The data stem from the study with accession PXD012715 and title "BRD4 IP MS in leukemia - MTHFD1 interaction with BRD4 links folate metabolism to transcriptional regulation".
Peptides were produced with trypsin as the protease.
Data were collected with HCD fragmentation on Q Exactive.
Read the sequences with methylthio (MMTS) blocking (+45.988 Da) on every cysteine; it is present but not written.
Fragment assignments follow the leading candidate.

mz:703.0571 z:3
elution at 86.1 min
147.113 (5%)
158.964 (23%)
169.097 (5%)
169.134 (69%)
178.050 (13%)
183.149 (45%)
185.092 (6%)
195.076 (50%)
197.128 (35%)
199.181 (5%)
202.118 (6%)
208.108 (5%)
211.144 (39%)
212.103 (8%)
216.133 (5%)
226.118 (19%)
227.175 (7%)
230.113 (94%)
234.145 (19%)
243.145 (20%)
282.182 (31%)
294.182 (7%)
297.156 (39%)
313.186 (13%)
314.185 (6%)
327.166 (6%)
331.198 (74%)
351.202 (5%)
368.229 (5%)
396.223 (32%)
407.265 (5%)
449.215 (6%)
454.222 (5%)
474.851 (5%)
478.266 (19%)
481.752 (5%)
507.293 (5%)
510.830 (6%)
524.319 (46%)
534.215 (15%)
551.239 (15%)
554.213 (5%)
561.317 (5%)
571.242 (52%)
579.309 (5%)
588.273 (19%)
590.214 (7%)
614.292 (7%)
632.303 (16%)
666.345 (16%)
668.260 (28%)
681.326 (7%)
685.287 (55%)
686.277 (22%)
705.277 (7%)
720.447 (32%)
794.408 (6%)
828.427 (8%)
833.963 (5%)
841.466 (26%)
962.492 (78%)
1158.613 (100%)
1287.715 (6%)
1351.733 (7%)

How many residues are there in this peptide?
Peptide length = 20 residues.

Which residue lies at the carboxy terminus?
Lysine, written K.

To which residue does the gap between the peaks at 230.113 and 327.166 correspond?
A residue mass of 97.053, that of proline (P), matches the observed gap of 97.053.

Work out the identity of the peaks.
147.113: y1, 202.118: a2, 212.103: b2-H2O, 216.133: y2-H2O, 230.113: b2, 234.145: y2, 282.182: internal-PLA, 294.182: internal-PVP, 297.156: internal-PAQ, 313.186: y3-H2O, 314.185: internal-ANK, 327.166: b3, 331.198: y3, 396.223: internal-PLAN, 407.265: internal-PVPL, 478.266: y4, 481.752: y9 2+, 524.319: internal-PLANK, 579.309: y5, 632.303: internal-PAQSTF, 666.345: y6, 794.408: y7, 841.466: y16 2+, 962.492: y9, 1158.613: y11

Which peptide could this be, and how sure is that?
TQPVPLANKPVPAQSTFPSK, 99%

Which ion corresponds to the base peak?
m/z 1158.613 corresponds to y11, i.e. the last 11 residues (PVPAQSTFPSK), charge 1+.

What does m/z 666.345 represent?
The signal at m/z 666.345 corresponds to y6, namely the last 6 residues (STFPSK), charge 1+.

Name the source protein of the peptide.
YLP motif-containing protein 1 (YLPM1, P49750), residues 942 to 961.